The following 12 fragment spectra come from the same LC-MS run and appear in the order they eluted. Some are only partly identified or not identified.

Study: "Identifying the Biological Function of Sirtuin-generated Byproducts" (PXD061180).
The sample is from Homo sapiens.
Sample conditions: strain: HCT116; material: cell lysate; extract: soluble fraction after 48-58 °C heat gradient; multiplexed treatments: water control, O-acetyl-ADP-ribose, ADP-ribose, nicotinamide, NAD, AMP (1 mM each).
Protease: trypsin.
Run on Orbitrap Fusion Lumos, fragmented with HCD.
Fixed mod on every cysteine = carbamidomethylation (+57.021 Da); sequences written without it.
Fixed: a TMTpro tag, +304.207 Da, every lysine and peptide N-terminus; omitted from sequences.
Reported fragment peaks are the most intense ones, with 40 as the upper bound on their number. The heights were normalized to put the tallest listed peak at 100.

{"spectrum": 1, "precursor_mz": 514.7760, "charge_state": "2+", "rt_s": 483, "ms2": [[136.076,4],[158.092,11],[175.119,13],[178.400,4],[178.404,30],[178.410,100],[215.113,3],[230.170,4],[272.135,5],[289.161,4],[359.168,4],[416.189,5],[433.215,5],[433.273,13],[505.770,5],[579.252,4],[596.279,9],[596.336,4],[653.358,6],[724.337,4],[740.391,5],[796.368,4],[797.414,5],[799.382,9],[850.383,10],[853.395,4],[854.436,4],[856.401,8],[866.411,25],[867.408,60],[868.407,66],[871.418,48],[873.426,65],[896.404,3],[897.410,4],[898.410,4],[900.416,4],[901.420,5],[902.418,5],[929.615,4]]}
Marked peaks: {"y1": 175.119, "y3": 289.161, "y5": 433.215, "y6": 596.279, "b1": 433.273, "b2": 596.336, "b3": 653.358, "b4": 740.391, "b5": 797.414, "b6": 854.436, "y1-NH3": 158.092, "y2-NH3": 215.113, "y3-NH3": 272.135, "y4-NH3": 359.168, "y5-NH3": 416.189, "y6-NH3": 579.252, "precursor-H2O^2": 505.770, "imm. Y": 136.076}
Putative IDs:
1. QYGSGGR, probability 0.99
Mass error: +0.3 ppm; Backbone bonds with an ion: 6 of 6; Peptide ends: one end was not made by the enzyme

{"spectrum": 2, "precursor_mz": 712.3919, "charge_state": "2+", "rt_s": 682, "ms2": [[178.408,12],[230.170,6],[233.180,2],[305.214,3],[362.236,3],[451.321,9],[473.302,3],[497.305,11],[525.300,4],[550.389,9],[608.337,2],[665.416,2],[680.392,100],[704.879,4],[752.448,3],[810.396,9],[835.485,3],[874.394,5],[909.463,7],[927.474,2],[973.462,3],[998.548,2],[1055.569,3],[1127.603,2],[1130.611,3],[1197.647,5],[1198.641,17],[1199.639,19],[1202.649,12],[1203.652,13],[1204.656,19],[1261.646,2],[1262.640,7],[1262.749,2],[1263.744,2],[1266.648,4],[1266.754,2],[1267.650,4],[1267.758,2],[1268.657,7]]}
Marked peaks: {"y1": 451.321, "y2": 550.389, "y3": 665.416, "y4": 752.448, "b1": 362.236, "b2": 525.300, "b5": 874.394, "b6": 973.462, "y5-CH4SO": 835.485, "y6-CH4SO": 998.548, "b3-CH4SO": 608.337, "b5-CH4SO": 810.396, "b6-CH4SO": 909.463, "a2": 497.305, "precursor-CH4SO^2": 680.392, "intact tag": 305.214}
Putative IDs:
1. GYM(+15.99)SDVK, probability 0.90
Mass error: +1.3 ppm; Backbone bonds with an ion: 6 of 6; Peptide ends: one end was not made by the enzyme

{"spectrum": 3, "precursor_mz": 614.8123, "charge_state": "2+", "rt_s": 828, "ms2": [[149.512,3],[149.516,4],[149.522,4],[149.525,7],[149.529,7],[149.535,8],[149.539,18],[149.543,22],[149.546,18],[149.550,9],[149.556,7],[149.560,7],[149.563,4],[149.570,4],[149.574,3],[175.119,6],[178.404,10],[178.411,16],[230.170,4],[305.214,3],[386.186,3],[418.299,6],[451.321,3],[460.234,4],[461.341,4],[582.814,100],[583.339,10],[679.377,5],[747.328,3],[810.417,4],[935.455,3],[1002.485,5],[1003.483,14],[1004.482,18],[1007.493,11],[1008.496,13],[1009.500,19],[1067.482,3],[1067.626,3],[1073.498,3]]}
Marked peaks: {"y1": 175.119, "b1": 418.299, "b3": 679.377, "b4": 810.417, "y6-CH4SO": 747.328, "precursor-CH4SO^2": 582.814, "intact tag": 305.214}
Putative IDs:
1. ICTMPM(+15.99)R, probability 0.20
2. ICTM(+15.99)PMR, probability 0.15

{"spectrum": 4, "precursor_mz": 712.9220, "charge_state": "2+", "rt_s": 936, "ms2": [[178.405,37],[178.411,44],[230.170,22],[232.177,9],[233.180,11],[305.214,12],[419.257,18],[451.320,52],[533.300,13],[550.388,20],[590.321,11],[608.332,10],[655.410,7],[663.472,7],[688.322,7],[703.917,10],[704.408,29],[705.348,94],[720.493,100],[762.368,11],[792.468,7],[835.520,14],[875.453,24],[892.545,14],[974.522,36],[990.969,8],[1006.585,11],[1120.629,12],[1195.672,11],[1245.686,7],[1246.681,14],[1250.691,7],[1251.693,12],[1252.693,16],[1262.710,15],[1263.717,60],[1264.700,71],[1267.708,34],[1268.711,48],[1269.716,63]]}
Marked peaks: {"y1": 451.320, "y2": 550.388, "y3": 663.472, "y4": 720.493, "y5": 835.520, "y6": 892.545, "y7": 1006.585, "b1": 419.257, "b2": 533.300, "b3": 590.321, "b4": 705.348, "b5": 762.368, "b6": 875.453, "b7": 974.522, "b4-NH3": 688.322, "precursor-H2O^2": 703.917, "precursor-NH3^2": 704.408, "intact tag": 305.214}
Putative IDs:
1. NNGN(+0.98)GLVK, probability 0.99
Mass error: +1.0 ppm; Backbone bonds with an ion: 7 of 7

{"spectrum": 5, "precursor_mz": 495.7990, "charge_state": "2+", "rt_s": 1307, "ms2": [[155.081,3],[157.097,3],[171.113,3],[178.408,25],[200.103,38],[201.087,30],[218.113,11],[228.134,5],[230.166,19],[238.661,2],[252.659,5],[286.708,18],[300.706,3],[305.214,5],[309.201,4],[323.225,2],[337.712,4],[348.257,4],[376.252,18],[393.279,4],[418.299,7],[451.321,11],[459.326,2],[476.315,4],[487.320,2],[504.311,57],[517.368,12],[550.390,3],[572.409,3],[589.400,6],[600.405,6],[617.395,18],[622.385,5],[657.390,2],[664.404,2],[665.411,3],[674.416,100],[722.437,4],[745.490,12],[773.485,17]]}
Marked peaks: {"y2": 218.113, "b1": 376.252, "b2": 504.311, "b3": 617.395, "b4": 674.416, "b5": 773.485, "y2-H2O": 200.103, "y2-NH3": 201.087, "b4-NH3": 657.390, "a1": 348.257, "a2": 476.315, "a3": 589.400, "a5": 745.490, "internal-GV": 157.097, "internal-LG": 171.113, "internal-VQ": 228.134, "intact tag": 305.214}
Putative IDs:
1. AQLGVQA, probability 0.95
Mass error: +0.4 ppm; Backbone bonds with an ion: 5 of 6; Peptide ends: one end was not made by the enzyme

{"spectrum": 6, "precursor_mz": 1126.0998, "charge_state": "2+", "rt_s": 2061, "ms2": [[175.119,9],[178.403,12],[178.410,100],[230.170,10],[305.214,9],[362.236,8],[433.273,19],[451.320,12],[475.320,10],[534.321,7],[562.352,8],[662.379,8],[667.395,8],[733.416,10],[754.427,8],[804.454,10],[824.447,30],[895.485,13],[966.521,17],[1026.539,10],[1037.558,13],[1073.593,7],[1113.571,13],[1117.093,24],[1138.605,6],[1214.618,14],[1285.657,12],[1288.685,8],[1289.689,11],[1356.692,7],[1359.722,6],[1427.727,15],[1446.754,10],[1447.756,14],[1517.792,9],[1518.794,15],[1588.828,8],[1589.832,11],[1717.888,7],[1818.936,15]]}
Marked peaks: {"y1": 175.119, "y11": 1073.593, "y13": 1288.685, "y14": 1359.722, "y15": 1446.754, "y16": 1517.792, "y17": 1588.828, "b1": 433.273, "b2": 534.321, "b3": 662.379, "b4": 733.416, "b5": 804.454, "precursor-NH3^2": 1117.093, "intact tag": 305.214, "y13 iso1": 1289.689, "y15 iso1": 1447.756, "y16 iso1": 1518.794, "y17 iso1": 1589.832}
Putative IDs:
1. QTQAASASQGSASAAEVLLR at M+1, probability 0.90
Backbone bonds with an ion: 9 of 19

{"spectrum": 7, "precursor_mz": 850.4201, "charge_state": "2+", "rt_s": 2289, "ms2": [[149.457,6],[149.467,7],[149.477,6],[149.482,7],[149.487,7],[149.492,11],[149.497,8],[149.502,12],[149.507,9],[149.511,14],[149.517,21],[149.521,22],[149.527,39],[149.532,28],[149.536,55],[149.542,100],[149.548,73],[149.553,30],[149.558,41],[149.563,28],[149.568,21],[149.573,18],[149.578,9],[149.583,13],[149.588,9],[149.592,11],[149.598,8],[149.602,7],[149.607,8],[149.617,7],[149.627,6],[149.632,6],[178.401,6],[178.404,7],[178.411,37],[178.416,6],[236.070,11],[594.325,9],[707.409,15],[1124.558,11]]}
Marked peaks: {"y2": 236.070, "b3": 594.325, "b4": 707.409, "b8": 1124.558}
Putative IDs:
1. M(+15.99)AAISESNINLCG, probability 0.65

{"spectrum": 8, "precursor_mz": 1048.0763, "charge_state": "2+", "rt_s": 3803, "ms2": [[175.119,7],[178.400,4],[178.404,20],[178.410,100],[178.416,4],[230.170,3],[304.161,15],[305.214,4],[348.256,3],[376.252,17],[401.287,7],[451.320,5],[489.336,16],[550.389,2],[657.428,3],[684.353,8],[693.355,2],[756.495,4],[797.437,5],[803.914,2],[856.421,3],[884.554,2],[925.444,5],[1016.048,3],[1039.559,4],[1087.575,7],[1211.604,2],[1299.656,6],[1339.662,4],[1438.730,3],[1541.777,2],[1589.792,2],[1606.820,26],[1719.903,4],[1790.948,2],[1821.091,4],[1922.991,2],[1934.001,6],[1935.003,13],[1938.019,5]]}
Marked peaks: {"y1": 175.119, "y3": 401.287, "y10": 1211.604, "y11": 1339.662, "y12": 1438.730, "y14": 1606.820, "y14^2": 803.914, "y15": 1719.903, "b1": 376.252, "b2": 489.336, "b4": 657.428, "b5": 756.495, "b6": 884.554, "y14-NH3": 1589.792, "a1": 348.256, "precursor-NH3^2": 1039.559, "intact tag": 305.214}
Putative IDs:
1. ALPAVQQNNLD(-18.01)EDLIR, probability 0.15
2. ALPAVQQNNLDED(-18.01)LIR, probability 0.15
3. ALPAVQQNNLDE(-18.01)DLIR, probability 0.10

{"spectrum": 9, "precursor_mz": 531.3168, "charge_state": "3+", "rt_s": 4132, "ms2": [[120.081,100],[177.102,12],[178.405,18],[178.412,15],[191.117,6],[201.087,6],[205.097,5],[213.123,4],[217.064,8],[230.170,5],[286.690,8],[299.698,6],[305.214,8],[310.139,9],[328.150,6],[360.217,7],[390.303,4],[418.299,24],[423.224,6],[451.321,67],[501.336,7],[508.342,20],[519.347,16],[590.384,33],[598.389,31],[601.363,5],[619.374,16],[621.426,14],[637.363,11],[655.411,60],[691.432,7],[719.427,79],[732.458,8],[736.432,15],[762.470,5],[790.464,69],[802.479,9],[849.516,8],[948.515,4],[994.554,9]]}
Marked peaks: {"y1": 451.321, "y2": 598.389, "y2^2": 299.698, "y3": 655.411, "y4": 802.479, "b1": 418.299, "b2": 519.347, "b3": 590.384, "b4": 719.427, "b5": 790.464, "b7": 994.554, "b2-H2O": 501.336, "a1": 390.303, "a4": 691.432, "a5": 762.470, "internal-FG-CO": 177.102, "internal-AE": 201.087, "internal-FG": 205.097, "imm. F": 120.081, "intact tag": 305.214}
Putative IDs:
1. LTAEAFGFK, probability 0.99
Mass error: +1.2 ppm; Backbone bonds with an ion: 8 of 8; Peptide ends: one end was not made by the enzyme

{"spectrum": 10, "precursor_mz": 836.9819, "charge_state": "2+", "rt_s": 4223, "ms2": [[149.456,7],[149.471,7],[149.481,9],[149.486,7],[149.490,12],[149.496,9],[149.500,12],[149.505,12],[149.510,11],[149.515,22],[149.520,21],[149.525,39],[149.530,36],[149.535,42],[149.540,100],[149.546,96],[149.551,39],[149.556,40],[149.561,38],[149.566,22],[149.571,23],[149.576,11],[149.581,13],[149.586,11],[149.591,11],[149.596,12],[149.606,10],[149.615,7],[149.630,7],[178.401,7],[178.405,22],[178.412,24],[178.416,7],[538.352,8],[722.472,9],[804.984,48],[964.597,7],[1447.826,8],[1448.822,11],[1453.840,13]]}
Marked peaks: {"y2": 538.352, "y4": 722.472, "y6": 964.597, "precursor-CH4SO^2": 804.984}
Putative IDs:
1. M(+15.99)AWLEALSK, probability 0.25

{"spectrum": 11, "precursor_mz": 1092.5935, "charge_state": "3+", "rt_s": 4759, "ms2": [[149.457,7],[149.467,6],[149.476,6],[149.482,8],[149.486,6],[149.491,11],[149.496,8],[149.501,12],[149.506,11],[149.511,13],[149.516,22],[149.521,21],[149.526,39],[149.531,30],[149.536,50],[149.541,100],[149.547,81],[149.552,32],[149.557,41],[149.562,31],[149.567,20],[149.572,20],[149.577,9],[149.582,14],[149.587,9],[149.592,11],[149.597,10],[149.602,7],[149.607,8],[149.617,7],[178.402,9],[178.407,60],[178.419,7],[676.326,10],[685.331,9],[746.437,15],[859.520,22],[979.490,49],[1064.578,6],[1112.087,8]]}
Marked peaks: {"y18^2": 1112.087, "b4": 746.437, "b5": 859.520}
Putative IDs:
1. AELQLPPPPPPGHYGAWAAQELQ(+0.98)AK, probability 0.25
2. AELQLPPPPPPGHYGAWAAQ(+0.98)ELQAK, probability 0.25

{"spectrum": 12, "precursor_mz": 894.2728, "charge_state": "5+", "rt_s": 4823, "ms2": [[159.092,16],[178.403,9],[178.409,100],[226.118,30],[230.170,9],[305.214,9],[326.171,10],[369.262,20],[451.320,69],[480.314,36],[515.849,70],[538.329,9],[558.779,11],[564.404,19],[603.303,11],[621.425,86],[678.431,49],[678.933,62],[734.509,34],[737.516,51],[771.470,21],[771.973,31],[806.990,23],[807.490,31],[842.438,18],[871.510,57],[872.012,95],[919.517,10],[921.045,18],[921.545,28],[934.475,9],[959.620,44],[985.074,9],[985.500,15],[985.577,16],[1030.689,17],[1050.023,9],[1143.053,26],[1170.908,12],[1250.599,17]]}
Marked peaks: {"y1": 451.320, "y2": 564.404, "y3": 621.425, "y4": 734.509, "y6": 959.620, "y6^2": 480.314, "y14^2": 934.475, "b1": 737.516, "b1^2": 369.262, "b4": 1030.689, "b4^2": 515.849, "b7^2": 678.431, "b8^2": 771.470, "b9^2": 806.990, "b10^2": 871.510, "b11^2": 921.045, "b12^2": 985.074, "internal-PQ": 226.118, "internal-PLD": 326.171, "imm. W": 159.092, "intact tag": 305.214, "b7^2 iso1": 678.933, "b8^2 iso1": 771.973, "b9^2 iso1": 807.490, "b10^2 iso1": 872.012, "b11^2 iso1": 921.545, "b12^2 iso1": 985.577}
Putative IDs:
1. KPPVPLDWAEVQSQGEETNASDQQNEPQLGLK with a sodium ion in place of a proton (+21.982 Da); the site is not settled, probability 0.40